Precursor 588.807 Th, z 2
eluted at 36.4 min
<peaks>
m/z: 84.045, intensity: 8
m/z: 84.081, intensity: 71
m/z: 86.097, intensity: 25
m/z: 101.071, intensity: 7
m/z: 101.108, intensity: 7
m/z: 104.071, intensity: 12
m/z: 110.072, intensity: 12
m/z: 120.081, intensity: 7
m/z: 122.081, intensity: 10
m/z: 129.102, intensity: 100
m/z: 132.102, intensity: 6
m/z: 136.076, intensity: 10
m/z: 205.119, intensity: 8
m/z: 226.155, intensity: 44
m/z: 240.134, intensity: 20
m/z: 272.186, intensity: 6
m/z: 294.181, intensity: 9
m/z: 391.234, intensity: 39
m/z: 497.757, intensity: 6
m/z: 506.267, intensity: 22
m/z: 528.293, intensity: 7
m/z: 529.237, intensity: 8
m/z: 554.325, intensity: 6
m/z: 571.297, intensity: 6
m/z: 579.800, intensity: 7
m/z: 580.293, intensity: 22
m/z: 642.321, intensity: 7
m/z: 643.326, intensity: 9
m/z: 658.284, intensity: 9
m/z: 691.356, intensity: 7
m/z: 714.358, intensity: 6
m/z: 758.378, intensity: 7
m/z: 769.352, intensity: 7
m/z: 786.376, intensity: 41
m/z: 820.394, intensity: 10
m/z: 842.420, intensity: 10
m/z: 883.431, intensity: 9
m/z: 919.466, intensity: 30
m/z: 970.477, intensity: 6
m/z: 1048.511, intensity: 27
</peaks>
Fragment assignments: y_2 +KF (294.181), y_3 +P (391.234), y_4 +H (528.293), y_5 +Y (691.356), y_6 +E (820.394), y_7 +V (919.466), y_8 +E (1048.511), b_6 (786.376), b_7 +P (883.431), b_8++ +K (506.267), b_2-H2O (240.134), b_6-NH3 (769.352), b_8-NH3++ (497.757), a_1 (101.108), a_6 (758.378), precursor-H2O++ (579.800), precursor-NH3++ (580.293), int PK (226.155), int VEYH (529.237), immonium E-H2O (84.045), immonium K-NH3 (84.081), immonium H (110.072), immonium F (120.081), immonium Y (136.076)
Proposed peptide: KEVEYHPKF
Estimated probability: 0.99
Modified residues: none | Chemical formula: C56H81N13O15 | Calculated monoisotopic mass: 1175.5975 Da | Intensity explained: 65% | Bond coverage: 8 of 8 | Protein match: Dynein axonemal heavy chain 17 (DNAH17, Q9UFH2) | Residues: 3517-3525 | Organism: Homo sapiens

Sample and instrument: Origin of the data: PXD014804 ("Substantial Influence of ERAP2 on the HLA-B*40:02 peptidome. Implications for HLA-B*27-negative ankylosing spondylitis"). Species: Homo sapiens. The spectra come from peptides that were not subjected to protease digestion. Peptides were fragmented with HCD and the spectra were recorded on Q Exactive.